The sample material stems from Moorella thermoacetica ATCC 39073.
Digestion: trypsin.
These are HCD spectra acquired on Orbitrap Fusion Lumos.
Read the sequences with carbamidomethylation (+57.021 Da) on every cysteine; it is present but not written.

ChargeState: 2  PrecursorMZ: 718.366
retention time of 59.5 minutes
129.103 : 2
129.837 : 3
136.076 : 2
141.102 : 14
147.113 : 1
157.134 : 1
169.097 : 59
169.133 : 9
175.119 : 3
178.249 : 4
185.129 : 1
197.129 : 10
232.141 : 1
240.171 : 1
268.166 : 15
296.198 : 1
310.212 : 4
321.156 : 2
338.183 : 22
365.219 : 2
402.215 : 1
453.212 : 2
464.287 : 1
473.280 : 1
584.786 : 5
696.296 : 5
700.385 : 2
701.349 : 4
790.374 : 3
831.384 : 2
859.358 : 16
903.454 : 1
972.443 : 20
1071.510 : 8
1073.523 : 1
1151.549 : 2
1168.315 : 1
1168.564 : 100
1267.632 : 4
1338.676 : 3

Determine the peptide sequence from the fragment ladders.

The precursor is at m/z 718.366, its charge is 2+, and its neutral mass is 1434.717 Da.

y series, C-terminal end first, starting from the mass of water plus a proton (19.018):
y1 175.119: +156.101 = R
y2 338.183: +163.064 = Y
y3 453.212: +115.029 = D
y5 696.296: +243.084 = tentatively D + Q, or E + N, or G + W, order unknown
y6 859.358: +163.062 = Y
y7 972.443: +113.085 = L/I
y8 1071.510: +99.067 = V
y9 1168.564: +97.054 = P
y10 1267.632: +99.068 = V
y11 1338.676: +71.044 = A
From the last y ion to the intact peptide (MH+): 97.05 = P

b ladder, starting at 1.007 for a proton, read from the N-terminus:
b2 169.097: +168.090 = tentatively A + P, order unknown
b3 268.166: +99.069 = V
b4 365.219: +97.053 = P
b5 464.287: +99.068 = V

Result: PAVPVLY{243.084}DYR, incomplete where a mass is shown. Mass does not tell L from I, so L stands for either.

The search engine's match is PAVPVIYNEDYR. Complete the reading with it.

The gap of 243.084 is NE, calculated 243.086.
The peptide's calculated mass is 1434.714 Da.

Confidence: very strong
Fragment ions: y9 at 1168.564 | b2 at 169.097 | y2 at 338.183 | y7 at 972.443 | y6 at 859.358 | b3 at 268.166 | a2 at 141.102 | int VP at 197.129 | int VP-CO at 169.133 | y8 at 1071.510 | y9 2+ at 584.786 | y5 at 696.296 | y10 at 1267.632 | int PVI at 310.212 | y11 at 1338.676 | y1 at 175.119 | b4 at 365.219 | imm. Y at 136.076 | y3 at 453.212 | y2-NH3 at 321.156 | b5 at 464.287 | a3 at 240.171 | int VPV at 296.198